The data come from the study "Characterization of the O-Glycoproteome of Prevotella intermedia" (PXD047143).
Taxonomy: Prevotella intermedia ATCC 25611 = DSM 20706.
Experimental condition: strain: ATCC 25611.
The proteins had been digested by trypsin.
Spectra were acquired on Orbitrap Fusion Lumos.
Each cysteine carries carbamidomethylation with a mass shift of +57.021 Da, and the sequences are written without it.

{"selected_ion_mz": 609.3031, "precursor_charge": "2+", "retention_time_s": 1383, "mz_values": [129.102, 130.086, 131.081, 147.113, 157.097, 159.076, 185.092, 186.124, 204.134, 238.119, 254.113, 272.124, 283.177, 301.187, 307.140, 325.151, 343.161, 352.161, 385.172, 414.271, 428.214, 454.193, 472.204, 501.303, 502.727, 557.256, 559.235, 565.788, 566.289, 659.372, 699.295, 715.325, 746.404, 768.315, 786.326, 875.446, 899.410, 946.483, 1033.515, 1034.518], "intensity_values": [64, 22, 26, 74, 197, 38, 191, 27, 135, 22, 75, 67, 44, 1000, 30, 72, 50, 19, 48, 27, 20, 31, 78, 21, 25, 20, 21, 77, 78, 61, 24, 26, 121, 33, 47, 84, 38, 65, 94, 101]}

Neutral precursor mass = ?
The value is 1216.592 Da, the product of (m/z − 1.00728) and 2.

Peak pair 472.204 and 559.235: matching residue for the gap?
Observed 87.031, residue mass 87.032, matched to serine (S).

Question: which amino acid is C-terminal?
Lysine (K).

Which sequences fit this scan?
SPSAESGTSIPGK (confidence 99%)

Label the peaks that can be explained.
301.19 = y3, 157.10 = a2, 185.09 = b2, 204.13 = y2, 746.40 = y8, 1034.52 = y11 iso1, 1033.52 = y11, 875.45 = y9, 566.29 = y12^2+ iso1, 472.20 = b5, 565.79 = y12^2+, 254.11 = b3-H2O, 147.11 = y1, 325.15 = b4-H2O, 272.12 = b3, 946.48 = y10, 129.10 = y1-H2O, 659.37 = y7, 343.16 = b4, 385.17 = internal-PSAE, 786.33 = b9-H2O, 283.18 = y3-H2O, 159.08 = internal-SA, 899.41 = b10-H2O, 454.19 = b5-H2O, 414.27 = y4, 186.12 = y2-H2O, 131.08 = internal-SA-CO, 699.30 = b8-H2O, 130.09 = y1-NH3, 559.24 = b6, 501.30 = y5

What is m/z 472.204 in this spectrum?
At m/z 472.204: b5, corresponding to the first 5 residues (SPSAE), charge 1+.

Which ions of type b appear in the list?
b2, b3, b4, b5 and b6.

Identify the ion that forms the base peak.
That's y3 at m/z 301.187, in other words the last 3 residues (PGK), charge 1+.